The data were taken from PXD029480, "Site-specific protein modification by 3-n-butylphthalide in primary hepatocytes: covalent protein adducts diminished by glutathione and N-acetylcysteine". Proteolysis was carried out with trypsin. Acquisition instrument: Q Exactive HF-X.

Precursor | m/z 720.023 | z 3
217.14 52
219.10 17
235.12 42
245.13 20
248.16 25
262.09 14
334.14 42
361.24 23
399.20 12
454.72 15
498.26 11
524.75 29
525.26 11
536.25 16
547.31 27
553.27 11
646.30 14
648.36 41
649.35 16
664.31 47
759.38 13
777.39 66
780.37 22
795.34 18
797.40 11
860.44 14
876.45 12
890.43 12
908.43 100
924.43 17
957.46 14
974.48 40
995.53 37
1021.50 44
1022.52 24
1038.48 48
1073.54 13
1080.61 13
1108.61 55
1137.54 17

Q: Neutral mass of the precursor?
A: Take the m/z, subtract 1.00728, multiply what remains by 3, and you get 2157.047 Da.

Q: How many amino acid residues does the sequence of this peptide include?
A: A total of 19 residues.

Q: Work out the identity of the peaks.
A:
908.43  b8
777.39  y7
217.14  a2
1038.48  y9
1021.50  b9
235.12  internal PH
648.36  y6
974.48  y9-64
547.31  y5
248.16  y2
361.24  y3
780.37  b7
245.13  b2
1137.54  y10
924.43  y8
454.72  b8^2
957.46  y17^2
759.38  y7-18
1073.54  y10-64
890.43  b8-18

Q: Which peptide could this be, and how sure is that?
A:
1. IMPHTEAQIVNM(ox)ETGELTK (confidence 99%)